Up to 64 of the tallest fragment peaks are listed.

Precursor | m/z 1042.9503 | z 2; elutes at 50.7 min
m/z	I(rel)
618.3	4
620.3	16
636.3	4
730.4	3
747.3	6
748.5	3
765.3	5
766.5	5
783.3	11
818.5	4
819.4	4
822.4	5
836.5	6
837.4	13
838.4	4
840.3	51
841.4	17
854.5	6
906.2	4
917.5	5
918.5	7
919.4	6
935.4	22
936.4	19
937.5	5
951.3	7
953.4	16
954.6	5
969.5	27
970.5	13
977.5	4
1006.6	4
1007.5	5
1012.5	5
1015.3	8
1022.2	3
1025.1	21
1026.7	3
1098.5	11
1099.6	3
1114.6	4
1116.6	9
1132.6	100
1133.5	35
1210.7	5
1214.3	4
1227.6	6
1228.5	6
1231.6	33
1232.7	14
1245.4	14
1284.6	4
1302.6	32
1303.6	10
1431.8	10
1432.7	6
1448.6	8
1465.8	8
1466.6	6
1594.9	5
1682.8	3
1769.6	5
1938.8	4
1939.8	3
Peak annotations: y6 (620.3) | y8 +GY (840.3) | y9 +E (969.5) | y10 +Y (1132.6) | y11 +V (1231.6) | y12 +A (1302.6) | y13 +E (1431.8) | y14 +Y (1594.9) | b8 (854.5) | b9 +V (953.4) | b10 +Y (1116.6) | b11 +E (1245.4) | b13 +GY (1465.8) | b18 (1938.8) | y8-H2O (822.4) | y9-H2O (951.3) | y10-H2O (1114.6) | b6-H2O (636.3) | b8-H2O (836.5) | b8-NH3 (837.4) | b10-H2O (1098.5) | b11-H2O (1227.6) | b11-NH3 (1228.5) | b13-NH3 (1448.6) | b7 or y7 (783.3) | b9-H2O or y17²⁺ (935.4) | b8-NH3 13C (838.4) | y8 13C (841.4) | b9 13C (954.6) | y9 13C (970.5) | y10 13C (1133.5) | y11 13C (1232.7) | y12 13C (1303.6) | y13 13C (1432.7) | b13 13C (1466.6) | b18 13C (1939.8)
Candidate: NTTSSYEAVYEGYSDDGVK
How sure: 99%
PTMs: none; Elemental formula: C89H129N21O37; Precursor error: +0.1 ppm; Intensity explained: 78%; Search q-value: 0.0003; Neutral mass: 2083.886 Da

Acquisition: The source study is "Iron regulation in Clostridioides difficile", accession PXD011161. The sample originates from Clostridioides difficile 050-P50-2011. Sample conditions: material: cells (cytoplasmic proteome); genotype: wild type; treatment: low iron; dose: 0.2 µM iron; time: exponential growth phase; medium: Clostridium difficile minimal medium (CDMM). Proteolysis: trypsin. Data were collected with CID fragmentation on LTQ Orbitrap Elite. Fragment tolerance: 0.5 m/z.